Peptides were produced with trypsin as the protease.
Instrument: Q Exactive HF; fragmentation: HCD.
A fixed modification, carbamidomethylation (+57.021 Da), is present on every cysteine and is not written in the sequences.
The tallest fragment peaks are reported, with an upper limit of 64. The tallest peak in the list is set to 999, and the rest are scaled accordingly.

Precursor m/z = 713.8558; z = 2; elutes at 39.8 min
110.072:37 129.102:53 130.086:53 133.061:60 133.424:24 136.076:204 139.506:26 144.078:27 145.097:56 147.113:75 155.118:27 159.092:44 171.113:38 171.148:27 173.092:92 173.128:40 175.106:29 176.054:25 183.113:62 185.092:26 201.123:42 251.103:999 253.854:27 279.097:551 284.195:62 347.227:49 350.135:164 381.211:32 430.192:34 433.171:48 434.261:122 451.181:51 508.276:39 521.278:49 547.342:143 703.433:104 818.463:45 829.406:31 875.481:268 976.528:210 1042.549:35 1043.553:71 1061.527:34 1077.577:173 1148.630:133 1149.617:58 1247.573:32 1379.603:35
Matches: {"DYATTGDGVLSSLK": "almost certain, 99%"}
Precursor mass error: -1.2 ppm
Backbone bonds with an ion: 10 of 13
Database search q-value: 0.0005
Observed mass: 1425.697 Da
Ions assigned:
m/z 129.10: y1-H2O
m/z 130.09: y1-NH3
m/z 136.08: immonium Y
m/z 145.10: AT-CO internal
m/z 147.11: y1
m/z 173.09: AT internal
m/z 173.13: LS-CO internal
m/z 183.11: LS-H2O internal
m/z 201.12: LS internal
m/z 251.10: a2
m/z 279.10: b2
m/z 347.23: y3
m/z 350.14: b3
m/z 433.17: b4-H2O
m/z 434.26: y4
m/z 451.18: b4
m/z 547.34: y5
m/z 703.43: y7
m/z 818.46: y8
m/z 875.48: y9
m/z 976.53: y10
m/z 1077.58: y11